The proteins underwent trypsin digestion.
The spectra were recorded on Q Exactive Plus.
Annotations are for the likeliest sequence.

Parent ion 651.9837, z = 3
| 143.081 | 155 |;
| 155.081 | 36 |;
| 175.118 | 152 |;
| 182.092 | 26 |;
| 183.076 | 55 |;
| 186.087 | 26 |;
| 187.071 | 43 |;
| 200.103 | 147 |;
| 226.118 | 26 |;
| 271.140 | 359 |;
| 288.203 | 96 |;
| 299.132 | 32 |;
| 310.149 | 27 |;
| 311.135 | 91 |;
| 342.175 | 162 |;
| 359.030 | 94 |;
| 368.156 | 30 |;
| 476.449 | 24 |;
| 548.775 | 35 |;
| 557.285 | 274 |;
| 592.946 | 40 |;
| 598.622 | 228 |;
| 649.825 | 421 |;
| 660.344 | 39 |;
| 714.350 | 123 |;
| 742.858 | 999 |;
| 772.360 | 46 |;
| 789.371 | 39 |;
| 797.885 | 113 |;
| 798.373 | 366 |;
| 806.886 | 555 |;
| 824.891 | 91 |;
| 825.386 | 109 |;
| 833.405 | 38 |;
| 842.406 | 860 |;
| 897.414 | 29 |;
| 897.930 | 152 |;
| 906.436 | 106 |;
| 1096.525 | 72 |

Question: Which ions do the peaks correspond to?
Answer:
175.118: y1 +R
660.344: y5
557.285: y9^2+
649.825: y11^2+ +GQ
714.350: y12^2+ +E
742.858: y13^2+ +G
806.886: y14^2+ +Q
842.406: y15^2+ +A
906.436: y16^2+ +Q
143.081: b2 +AA
271.140: b3 +Q
342.175: b4 +A
772.360: y6-17
1096.525: y9-17
548.775: y9-17^2+
797.885: y14-18^2+
798.373: y14-17^2+
833.405: y15-18^2+
897.930: y16-17^2+
186.087: QG internal
187.071: GE internal
200.103: AQ internal
226.118: QP internal

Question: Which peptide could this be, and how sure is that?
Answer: AAQAQGEGQPQVEEEARR
Estimated probability: 0.99

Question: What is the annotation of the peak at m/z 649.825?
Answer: Ion: y11^2+. m/z: 649.825. Corresponds to the last 11 residues (GQPQVEEEARR), charge 2+.

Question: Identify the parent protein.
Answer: HEAT repeat-containing protein (TGGT1_229180, S7V226), residues 851 to 868.

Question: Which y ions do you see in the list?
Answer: y1, y5, y9, y11, y12, y13, y14, y15 and y16.

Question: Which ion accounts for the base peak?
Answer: The ion y13^2+ accounts for m/z 742.858: the last 13 residues (GEGQPQVEEEARR), charge 2+.